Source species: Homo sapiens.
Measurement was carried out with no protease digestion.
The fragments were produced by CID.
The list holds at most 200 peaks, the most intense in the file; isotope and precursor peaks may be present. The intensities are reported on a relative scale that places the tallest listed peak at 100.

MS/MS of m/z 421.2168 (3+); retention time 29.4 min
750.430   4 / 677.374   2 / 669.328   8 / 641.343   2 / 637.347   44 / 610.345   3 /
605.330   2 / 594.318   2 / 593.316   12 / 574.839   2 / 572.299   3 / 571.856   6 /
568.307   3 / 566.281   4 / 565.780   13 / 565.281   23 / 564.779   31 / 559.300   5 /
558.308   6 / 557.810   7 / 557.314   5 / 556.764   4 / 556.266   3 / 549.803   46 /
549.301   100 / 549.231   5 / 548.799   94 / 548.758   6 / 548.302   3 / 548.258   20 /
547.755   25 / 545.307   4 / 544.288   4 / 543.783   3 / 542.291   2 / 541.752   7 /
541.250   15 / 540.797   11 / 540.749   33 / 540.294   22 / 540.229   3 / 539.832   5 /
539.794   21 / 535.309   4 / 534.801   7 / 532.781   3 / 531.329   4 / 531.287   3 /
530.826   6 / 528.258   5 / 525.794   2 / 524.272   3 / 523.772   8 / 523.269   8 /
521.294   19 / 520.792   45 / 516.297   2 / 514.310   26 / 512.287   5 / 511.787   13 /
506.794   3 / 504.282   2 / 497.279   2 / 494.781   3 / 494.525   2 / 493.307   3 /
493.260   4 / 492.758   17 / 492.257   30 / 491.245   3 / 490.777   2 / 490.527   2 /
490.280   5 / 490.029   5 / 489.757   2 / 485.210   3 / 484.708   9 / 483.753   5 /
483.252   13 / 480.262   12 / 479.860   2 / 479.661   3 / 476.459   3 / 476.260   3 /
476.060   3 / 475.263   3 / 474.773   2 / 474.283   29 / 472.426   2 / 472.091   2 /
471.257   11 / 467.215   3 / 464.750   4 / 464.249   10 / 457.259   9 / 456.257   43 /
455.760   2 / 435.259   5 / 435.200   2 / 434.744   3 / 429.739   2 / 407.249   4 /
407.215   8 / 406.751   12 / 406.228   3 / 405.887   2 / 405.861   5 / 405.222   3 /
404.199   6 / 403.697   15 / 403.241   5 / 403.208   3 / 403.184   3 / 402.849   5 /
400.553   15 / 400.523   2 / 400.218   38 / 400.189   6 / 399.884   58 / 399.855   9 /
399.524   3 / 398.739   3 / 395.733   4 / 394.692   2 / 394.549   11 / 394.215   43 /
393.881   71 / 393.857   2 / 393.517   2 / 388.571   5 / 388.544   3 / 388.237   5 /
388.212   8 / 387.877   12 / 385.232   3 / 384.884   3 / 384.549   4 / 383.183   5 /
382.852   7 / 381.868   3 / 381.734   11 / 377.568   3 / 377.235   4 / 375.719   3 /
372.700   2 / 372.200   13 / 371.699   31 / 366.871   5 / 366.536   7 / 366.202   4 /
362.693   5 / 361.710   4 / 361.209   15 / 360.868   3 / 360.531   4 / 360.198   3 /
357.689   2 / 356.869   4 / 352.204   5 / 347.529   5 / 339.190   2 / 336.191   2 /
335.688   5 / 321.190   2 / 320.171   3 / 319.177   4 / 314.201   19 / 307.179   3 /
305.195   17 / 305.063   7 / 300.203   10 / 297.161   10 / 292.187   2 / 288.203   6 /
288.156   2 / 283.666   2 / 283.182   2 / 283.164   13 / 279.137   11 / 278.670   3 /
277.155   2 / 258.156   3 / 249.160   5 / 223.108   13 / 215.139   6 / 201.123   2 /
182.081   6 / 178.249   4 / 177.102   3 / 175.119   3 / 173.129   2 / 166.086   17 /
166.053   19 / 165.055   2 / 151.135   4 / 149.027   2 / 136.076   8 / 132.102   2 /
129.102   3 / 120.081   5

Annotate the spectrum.
120.081 immonium F; 166.053 y1; 215.139 y2-CH4SO; 279.137 y2; 288.156 b5-H2O^2; 297.161 b5^2; 352.204 b6-H2O^2; 361.209 b6^2; 361.710 b6^2 iso1; 371.699 y6-CH4SO^2; 372.200 y6-CH4SO^2 iso1; 372.700 y6-CH4SO^2 iso2; 394.692 y6-H2O^2; 399.884 parent-CH4SO^3; 400.218 parent-CH4SO^3 iso1; 400.553 parent-CH4SO^3 iso2; 403.697 y6^2; 404.199 y6^2 iso1; 434.744 b7^2; 456.257 b4; 457.259 b4 iso1; 483.252 b8-H2O^2; 483.753 b8-H2O^2 iso1; 492.257 b8^2; 492.758 b8^2 iso1; 493.260 b8^2 iso2; 504.282 int(KFDL); 528.258 int(DHKF); 539.794 b9-H2O^2; 540.294 b9-H2O^2 iso1; 540.797 b9-H2O^2 iso2; 548.799 b9^2; 549.301 b9^2 iso1; 549.803 b9^2 iso2; 593.316 b5; 594.318 b5 iso1; 605.330 y5-CH4SO; 669.328 y5

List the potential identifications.
ARLDHKFDLM(+15.99)
Certainty: 0.99

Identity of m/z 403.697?
m/z 403.697 is due to y6^2, that is, the last 6 residues (HKFDLM), charge 2+.

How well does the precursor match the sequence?
Calculated m/z 421.2168 implies an error of +0.1 ppm.